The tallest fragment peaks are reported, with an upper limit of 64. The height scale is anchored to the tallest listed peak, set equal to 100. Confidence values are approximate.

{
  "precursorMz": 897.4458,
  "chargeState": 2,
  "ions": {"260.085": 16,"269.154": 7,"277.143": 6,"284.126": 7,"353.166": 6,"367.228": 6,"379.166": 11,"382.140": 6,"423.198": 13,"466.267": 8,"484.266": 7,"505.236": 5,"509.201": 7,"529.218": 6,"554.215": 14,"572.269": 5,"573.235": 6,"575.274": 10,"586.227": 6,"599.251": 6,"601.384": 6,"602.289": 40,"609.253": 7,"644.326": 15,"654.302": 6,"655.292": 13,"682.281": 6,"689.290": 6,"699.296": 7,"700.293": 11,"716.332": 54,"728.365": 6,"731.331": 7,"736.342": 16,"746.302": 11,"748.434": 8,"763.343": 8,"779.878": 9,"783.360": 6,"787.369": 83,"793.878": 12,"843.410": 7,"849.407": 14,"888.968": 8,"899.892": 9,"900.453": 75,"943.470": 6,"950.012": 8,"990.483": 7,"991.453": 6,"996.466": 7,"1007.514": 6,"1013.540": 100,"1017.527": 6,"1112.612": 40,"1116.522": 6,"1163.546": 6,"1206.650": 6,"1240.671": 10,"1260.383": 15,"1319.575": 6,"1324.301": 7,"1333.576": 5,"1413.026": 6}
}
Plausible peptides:
  GSDFFQVLLANPEGSGR (confidence 99%)
PTMs: none
Chemical formula: C79H120N22O26
Precursor error: +1.5 ppm
Intensity explained: 56%
Backbone bonds with an ion: 9 of 16
Protein: Transmembrane and coiled-coil domain-containing protein 2 (Tmco2, P0C1V4)
Position in protein: 98-114
Species: Mus musculus
Order taken from the database: G1-D3, E13-R17
Interpreted peaks: 260.085 b3+, 284.126 int. PEG, 505.236 y5+, 554.215 b5+, 602.289 y6+, 682.281 b6+, 699.296 y7-NH3+, 716.332 y7+, 763.343 b7-H2O+, 787.369 y8+, 900.453 y9+, 990.483 b9-NH3+, 1007.514 b9+, 1013.540 y10+, 1112.612 y11+, 1240.671 y12+

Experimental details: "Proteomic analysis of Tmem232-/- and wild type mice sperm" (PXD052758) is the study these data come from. The sample analysed here came from Mus musculus. The peptides come from proteins digested with trypsin. Instrument for these spectra: timsTOF Pro. These are deconvoluted peaks, so an ion of higher charge, the precursor included, can appear at its 1+ m/z.